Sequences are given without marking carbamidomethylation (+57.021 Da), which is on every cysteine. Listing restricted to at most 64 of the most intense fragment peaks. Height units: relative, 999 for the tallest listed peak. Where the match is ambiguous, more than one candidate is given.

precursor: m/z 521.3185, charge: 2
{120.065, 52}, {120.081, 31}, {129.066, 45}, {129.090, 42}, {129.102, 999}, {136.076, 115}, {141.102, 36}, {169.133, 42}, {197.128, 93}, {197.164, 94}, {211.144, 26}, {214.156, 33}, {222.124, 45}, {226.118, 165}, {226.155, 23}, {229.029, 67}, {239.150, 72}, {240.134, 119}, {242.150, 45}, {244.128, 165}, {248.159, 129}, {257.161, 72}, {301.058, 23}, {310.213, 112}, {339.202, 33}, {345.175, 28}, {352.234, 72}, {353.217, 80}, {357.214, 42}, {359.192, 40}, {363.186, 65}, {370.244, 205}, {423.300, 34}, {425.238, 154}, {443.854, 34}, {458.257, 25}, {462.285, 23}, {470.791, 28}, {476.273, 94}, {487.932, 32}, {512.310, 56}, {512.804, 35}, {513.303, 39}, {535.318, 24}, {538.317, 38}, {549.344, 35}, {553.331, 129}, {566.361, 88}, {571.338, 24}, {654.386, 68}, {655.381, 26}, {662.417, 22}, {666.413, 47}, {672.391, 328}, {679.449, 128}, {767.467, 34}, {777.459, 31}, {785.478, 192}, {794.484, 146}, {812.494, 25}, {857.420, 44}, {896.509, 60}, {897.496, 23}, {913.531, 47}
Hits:
1. KQLPVLDKT, probability 99%
Mods: none; Molecular formula: C47H84N12O14; Precursor mass error: -0.5 ppm; Backbone bonds with an ion: 7 of 8; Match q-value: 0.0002; Precursor neutral mass: 1040.622 Da
Peak assignments: y6 (672.39) | b3 (370.24) | y7 (785.48) | internal-DK (244.13) | internal-PVLD (425.24) | b7 (794.48) | y2 (248.16) | internal-PVLDK (553.33) | b6 (679.45) | b2-NH3 (240.13) | internal-LPV (310.21) | y4 (476.27) | internal-PV (197.13) | b5 (566.36) | b3-NH3 (353.22) | b2-H2O (239.15) | b3-H2O (352.23) | b2 (257.16) | y6-H2O (654.39) | y3 (363.19) | y8-NH3 (896.51) | precursor-H2O²⁺ (512.31) | y1 (120.07) | y8 (913.53) | internal-QL (242.15) | internal-LDK (357.21) | internal-PV-CO (169.13) | precursor-NH3²⁺ iso1 (513.30) | precursor-NH3²⁺ (512.80) | b5-NH3 (549.34) | y7-H2O (767.47) | internal-QL-CO (214.16) | internal-QLP (339.20) | b7-NH3 (777.46) | y3-H2O (345.18) | internal-LP (211.14) | y4-H2O (458.26) | b6-NH3 (662.42)

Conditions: Species: Homo sapiens. Sample conditions: material: frontal cortex; clinical group: Alzheimer's disease. The protein sample was treated with Lys-N for digestion. Spectra were recorded on Orbitrap Eclipse using HCD fragmentation.